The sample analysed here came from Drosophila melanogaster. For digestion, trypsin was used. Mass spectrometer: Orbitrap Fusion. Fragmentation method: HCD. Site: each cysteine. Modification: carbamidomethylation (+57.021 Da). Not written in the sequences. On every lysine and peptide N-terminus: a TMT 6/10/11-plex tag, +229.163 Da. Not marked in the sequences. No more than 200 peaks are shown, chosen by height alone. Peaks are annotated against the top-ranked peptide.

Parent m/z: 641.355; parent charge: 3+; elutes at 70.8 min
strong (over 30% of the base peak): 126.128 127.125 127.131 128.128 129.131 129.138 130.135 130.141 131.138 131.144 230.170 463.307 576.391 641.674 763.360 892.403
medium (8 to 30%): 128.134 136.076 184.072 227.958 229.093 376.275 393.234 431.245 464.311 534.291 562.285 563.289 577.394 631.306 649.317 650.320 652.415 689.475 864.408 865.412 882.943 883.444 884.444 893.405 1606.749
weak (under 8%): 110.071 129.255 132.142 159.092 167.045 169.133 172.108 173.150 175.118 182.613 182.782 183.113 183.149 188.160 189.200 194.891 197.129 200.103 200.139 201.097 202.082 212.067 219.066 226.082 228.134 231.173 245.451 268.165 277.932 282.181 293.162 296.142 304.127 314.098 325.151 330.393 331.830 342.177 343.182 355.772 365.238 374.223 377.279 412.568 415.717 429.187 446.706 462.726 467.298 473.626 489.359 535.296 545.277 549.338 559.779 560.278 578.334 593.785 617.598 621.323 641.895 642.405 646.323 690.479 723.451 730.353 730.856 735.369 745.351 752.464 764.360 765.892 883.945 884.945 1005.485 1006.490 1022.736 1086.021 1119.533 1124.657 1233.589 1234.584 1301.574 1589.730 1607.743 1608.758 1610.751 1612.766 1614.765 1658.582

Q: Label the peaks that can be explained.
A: 126.128 tag reporter, 127.125 tag reporter, 127.131 tag reporter, 128.128 tag reporter, 128.134 tag reporter, 129.131 tag reporter, 129.138 tag reporter, 130.135 tag reporter, 130.141 tag reporter, 131.138 tag reporter, 131.144 tag reporter, 132.142 tag reporter 13C, 184.072 internal SN-H2O, 200.139 internal LN-CO, 201.097 internal NN-CO, 202.082 internal SN, 228.134 internal LN, 229.093 internal NN, 230.170 whole tag, 231.173 whole tag 13C, 342.177 internal LNN, 374.223 b2, 376.275 y1, 377.279 y1 13C, 431.245 b3, 463.307 y2, 464.311 y2 13C, 534.291 a4, 535.296 a4 13C, 562.285 b4, 563.289 b4 13C, 576.391 y3, 577.394 y3 13C, 621.323 a5, 631.306 b5-H2O, 649.317 b5, 650.320 b5 13C, 689.475 y4, 690.479 y4 13C, 735.369 a6, 745.351 b6-H2O, 763.360 b6, 764.360 b6 13C, 864.408 a7, 865.412 a7 13C, 892.403 b7, 893.405 b7 13C, 1005.485 b8, 1006.490 b8 13C, 1119.533 b9

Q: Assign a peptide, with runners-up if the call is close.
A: SGGMSNELNNIISK (99%)

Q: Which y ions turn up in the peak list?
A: y1, y2, y3 and y4.